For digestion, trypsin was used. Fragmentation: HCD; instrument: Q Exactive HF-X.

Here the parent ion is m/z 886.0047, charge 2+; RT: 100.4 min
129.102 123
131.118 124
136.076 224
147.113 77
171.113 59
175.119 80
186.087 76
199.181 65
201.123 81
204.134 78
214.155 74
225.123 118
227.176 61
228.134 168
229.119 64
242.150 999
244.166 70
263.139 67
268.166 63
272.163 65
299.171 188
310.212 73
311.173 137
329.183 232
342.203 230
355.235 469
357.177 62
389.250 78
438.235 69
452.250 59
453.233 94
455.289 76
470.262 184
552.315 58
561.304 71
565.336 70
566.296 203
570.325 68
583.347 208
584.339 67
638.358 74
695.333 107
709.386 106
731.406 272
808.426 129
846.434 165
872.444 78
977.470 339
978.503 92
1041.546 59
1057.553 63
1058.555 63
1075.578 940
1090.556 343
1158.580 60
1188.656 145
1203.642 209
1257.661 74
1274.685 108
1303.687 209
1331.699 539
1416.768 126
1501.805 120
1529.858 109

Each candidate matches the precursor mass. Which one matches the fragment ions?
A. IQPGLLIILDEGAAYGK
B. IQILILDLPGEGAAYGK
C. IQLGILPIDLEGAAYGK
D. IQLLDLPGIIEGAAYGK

The answer is D, IQLLDLPGIIEGAAYGK. b and y ion matches: 7 for A, 10 for B, 10 for C and 14 for D.

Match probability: 99%
Ion assignments: 147.113: y1 +K, 204.134: y2 +G, 438.235: y4 +AY, 566.296: y6 +GA, 695.333: y7 +E, 808.426: y8 +I, 1075.578: y11 +PGI, 1188.656: y12 +L, 1303.687: y13 +D, 1416.768: y14 +L, 1529.858: y15 +L, 242.150: b2 +IQ, 355.235: b3 +L, 583.347: b5 +LD, 129.102: y1-H2O, 452.250: y9-H2O(2+), 1058.555: y11-NH3, 225.123: b2-NH3, 565.336: b5-H2O, 214.155: a2, 171.113: internal GI, 199.181: internal LL-CO, 201.123: internal LD-CO, 227.176: internal LL, 229.119: internal LD, 268.166: internal LPG, 342.203: internal LLD, 455.289: internal LLDL, 470.262: internal QLLD, 136.076: Y immonium
Looks chimeric with: SAIGIGALLMDGLGDTIR, 2+, precursor 886.98. Ions: 175.119: y1, 272.163: b3, 329.183: b4, 389.250: y3, 561.304: y5, 570.325: b7, 731.406: y7, 846.434: y8, 977.470: y9, 1090.556: y10, 1203.642: y11, 1274.685: y12, 1331.699: y13, 1501.805: y15